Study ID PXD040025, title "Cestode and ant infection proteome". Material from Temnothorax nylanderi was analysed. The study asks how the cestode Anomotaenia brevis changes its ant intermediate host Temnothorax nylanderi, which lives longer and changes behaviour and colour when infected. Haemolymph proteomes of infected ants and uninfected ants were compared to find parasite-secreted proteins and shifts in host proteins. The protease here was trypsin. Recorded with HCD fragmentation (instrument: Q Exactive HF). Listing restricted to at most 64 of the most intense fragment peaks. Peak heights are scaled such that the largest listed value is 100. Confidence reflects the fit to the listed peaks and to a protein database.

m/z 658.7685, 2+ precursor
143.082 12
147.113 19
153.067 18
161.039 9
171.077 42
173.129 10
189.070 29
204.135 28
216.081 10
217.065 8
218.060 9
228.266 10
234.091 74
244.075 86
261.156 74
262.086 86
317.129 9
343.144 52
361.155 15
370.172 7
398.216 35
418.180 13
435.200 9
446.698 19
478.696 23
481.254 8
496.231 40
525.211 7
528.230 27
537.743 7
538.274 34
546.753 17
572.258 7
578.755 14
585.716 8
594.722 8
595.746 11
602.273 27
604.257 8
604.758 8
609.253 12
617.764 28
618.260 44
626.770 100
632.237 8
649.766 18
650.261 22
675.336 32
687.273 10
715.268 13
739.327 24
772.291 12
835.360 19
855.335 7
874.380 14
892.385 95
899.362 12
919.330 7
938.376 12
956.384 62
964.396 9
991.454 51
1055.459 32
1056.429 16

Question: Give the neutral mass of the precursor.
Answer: Mass (neutral) 1315.522 Da, computed as (m/z − 1.00728) × 2.

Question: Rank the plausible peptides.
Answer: C(cam)TVGC(cam)HGM(ox)HGGK
Conf.: very strong, 99%

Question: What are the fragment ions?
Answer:
  147.113 y(1)
  204.135 y(2)
  218.060 internal GC(cam)
  234.091 a(2)
  244.075 b(2)-18
  261.156 y(3)
  262.086 b(2)
  317.129 internal VGC(cam)
  343.144 b(3)-18
  361.155 b(3)
  370.172 y(7)^2
  398.216 y(4)
  418.180 b(4)
  446.698 y(9)-64^2
  478.696 y(9)^2
  481.254 y(5)-64
  496.231 y(10)-64^2
  528.230 y(10)^2
  538.274 y(6)-64
  546.753 y(11)-64^2
  578.755 y(11)^2
  585.716 b(11)^2
  602.273 y(6)
  626.770 p-64^2
  649.766 p-18^2
  650.261 p-17^2
  675.336 y(7)-64
  687.273 a(6)
  715.268 b(6)
  739.327 y(7)
  772.291 b(7)
  835.360 y(8)-64
  892.385 y(9)-64
  899.362 y(8)
  919.330 b(8)
  956.384 y(9)
  991.454 y(10)-64
  1055.459 y(10)

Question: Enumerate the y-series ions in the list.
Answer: y1, y2, y3, y4, y6, y7, y8, y9, y10 and y11.